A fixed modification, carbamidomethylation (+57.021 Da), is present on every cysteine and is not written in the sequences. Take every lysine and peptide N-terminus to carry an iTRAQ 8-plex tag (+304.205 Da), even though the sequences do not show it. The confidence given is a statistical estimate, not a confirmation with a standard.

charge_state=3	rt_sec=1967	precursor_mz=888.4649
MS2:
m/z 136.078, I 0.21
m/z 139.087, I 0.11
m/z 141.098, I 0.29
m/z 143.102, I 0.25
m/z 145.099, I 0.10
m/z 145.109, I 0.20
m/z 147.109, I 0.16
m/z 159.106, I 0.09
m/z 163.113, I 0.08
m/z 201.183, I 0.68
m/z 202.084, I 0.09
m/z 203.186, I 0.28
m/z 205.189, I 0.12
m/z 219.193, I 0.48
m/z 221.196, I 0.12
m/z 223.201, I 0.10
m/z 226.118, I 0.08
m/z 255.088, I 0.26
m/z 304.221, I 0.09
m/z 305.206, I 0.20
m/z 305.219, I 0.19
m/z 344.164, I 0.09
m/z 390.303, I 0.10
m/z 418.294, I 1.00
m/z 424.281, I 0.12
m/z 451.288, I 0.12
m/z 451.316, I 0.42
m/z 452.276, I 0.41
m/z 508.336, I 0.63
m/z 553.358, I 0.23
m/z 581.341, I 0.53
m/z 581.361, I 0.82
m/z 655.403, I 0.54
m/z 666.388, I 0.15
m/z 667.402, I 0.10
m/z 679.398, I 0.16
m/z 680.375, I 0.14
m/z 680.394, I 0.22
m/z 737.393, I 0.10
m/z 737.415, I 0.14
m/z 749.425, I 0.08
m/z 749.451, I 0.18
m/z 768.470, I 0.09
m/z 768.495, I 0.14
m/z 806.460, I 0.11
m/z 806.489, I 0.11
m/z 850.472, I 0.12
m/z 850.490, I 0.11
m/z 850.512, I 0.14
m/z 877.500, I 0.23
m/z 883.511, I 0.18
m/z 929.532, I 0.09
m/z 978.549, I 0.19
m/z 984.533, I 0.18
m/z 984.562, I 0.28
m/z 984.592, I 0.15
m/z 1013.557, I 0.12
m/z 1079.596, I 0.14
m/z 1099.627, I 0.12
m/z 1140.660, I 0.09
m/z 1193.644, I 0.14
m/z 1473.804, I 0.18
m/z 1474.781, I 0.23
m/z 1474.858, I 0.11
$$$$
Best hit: LYPAGATTNSQDGVTDLFGK
Conf.: 0.99
Competing matches: n/a
Mods: only the fixed ones | Explained intensity: 42% | Bond coverage: 15 of 19 | Order taken from the database: P3-A4, S10-D12, G13-V14
Marked peaks: 451.316 y1, 508.336 y2, 655.403 y3, 768.495 y4, 883.511 y5, 984.562 y6, 1140.660 y8, 418.294 b1, 581.361 b2, 749.451 b4, 806.460 b5, 877.500 b6, 978.549 b7, 1079.596 b8, 1193.644 b9, 390.303 a1, 553.358 a2, 226.118 PAG internal, 136.078 Imm-Y

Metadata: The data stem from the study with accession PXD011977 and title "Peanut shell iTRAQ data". The sample derives from Arachis hypogaea. The sample: run type: fraction series; material: shell; extract: high-pH reversed-phase peptide fraction; itraq channels: mixed treatment conditions. The proteins had been digested by trypsin. Tandem mass spectra were obtained on TripleTOF 5600.